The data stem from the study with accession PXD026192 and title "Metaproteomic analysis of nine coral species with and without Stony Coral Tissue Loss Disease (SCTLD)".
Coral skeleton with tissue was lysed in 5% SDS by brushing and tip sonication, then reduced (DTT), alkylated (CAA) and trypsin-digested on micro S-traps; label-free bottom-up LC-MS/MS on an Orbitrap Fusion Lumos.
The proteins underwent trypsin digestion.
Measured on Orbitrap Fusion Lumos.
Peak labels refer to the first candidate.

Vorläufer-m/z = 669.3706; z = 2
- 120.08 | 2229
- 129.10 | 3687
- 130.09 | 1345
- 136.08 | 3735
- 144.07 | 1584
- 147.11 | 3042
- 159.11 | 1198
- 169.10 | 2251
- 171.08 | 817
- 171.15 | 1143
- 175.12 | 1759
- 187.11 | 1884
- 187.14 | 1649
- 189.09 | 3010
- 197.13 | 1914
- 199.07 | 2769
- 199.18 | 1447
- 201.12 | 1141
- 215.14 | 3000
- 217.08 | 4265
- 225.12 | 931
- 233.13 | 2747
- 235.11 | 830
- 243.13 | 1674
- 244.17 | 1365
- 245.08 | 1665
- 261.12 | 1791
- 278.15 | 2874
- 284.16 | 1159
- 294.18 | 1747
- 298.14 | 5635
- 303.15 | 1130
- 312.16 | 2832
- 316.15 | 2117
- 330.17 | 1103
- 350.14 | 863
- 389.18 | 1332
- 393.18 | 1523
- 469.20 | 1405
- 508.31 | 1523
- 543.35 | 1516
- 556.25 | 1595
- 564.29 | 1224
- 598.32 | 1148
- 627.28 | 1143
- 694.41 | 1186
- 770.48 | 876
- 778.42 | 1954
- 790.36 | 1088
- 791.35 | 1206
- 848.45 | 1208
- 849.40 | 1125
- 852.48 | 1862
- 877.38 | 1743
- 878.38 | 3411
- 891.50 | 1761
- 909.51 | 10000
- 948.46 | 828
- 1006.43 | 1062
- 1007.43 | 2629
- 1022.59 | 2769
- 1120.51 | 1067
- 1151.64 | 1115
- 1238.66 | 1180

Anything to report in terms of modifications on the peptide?
No reportable modification.

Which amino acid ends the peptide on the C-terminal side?
K, lysine.

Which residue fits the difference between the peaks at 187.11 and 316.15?
Difference 129.04, in line with glutamate (E) (residue mass 129.04).

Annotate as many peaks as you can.
y(9) 909.51 | b(3)-H2O 298.14 | y(1)-H2O 129.10 | y(1) 147.11 | int. SEI-H2O 312.16 | y(10) 1022.59 | b(2)-H2O 169.10 | Imm-F 120.08 | b(3) 316.15 | b(2) 187.11 | y(8) 852.48 | y(9)-H2O 891.50 | y(2) 294.18 | y(4) 508.31 | y(1)-NH3 130.09 | a(2) 159.11 | y(6) 694.41 | y(12) 1238.66 | y(11) 1151.64 | int. SEI 330.17

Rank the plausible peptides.
VSEIGGTSVTIFK
Confidence: confident, 99%

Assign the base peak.
m/z 909.51 is y(9): the last 9 residues (GGTSVTIFK), charge 1+.